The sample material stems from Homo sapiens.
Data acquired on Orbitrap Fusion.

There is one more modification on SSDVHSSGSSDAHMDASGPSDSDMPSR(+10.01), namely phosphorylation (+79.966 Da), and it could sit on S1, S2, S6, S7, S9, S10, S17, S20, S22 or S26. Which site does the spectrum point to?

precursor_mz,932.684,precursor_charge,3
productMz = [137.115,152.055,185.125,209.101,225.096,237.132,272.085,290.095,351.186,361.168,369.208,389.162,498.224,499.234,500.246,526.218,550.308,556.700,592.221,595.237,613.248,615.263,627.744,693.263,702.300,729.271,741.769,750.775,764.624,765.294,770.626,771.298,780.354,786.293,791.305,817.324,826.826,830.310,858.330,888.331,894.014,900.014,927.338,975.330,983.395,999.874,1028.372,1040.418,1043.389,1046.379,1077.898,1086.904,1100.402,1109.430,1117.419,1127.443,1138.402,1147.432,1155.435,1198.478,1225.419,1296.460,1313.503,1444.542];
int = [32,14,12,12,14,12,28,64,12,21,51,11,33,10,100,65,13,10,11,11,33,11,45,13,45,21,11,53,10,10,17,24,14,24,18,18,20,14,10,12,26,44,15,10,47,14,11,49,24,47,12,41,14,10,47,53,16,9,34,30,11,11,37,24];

Site: S20. Peptide: SSDVHSSGSSDAHMDASGPS(+79.97)DSDMPSR(+10.01). Ion(s) y6 at 702.300 and y7 at 817.324: match for S20, no match for S22. S20, not S17, is consistent with b18^2+ at 858.330 and y10 at 1138.402. It is S20, and not S26, that fits y3 at 369.208, y4 at 500.246 and y6 at 702.300.

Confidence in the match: 0.99
Peaks accounted for: y1 (185.125), internal AH (209.101), internal HS (225.096), internal VH (237.132), b3-H2O (272.085), b3 (290.095), a4 (361.168), y3 (369.208), b4 (389.162), a5 (498.224), a5 13C (499.234), y4 (500.246), b5 (526.218), b6-H2O (595.237), b6 (613.248), y5 (615.263), b13^2+ (627.744), b14^2+ (693.263), y6 (702.300), b15-H2O^2+ (741.769), b15^2+ (750.775), b16^2+ (786.293), y15-H3PO4^2+ (791.305), y7 (817.324), y16-H3PO4^2+ (826.826), b18^2+ (858.330), prec-H3PO4^3+ (900.014), y9-H3PO4 (983.395), y20-H3PO4^2+ (999.874), b11-H2O (1028.372), y10-H3PO4 (1040.418), y21-H3PO4^2+ (1043.389), b11 (1046.379), y22-H3PO4^2+ (1086.904), b12 (1117.419), y11-H3PO4 (1127.443), y10 (1138.402), y23-H3PO4^2+ (1155.435), y12-H3PO4 (1198.478), y11 (1225.419), y12 (1296.460), y13-H3PO4 (1313.503), y14-H3PO4 (1444.542)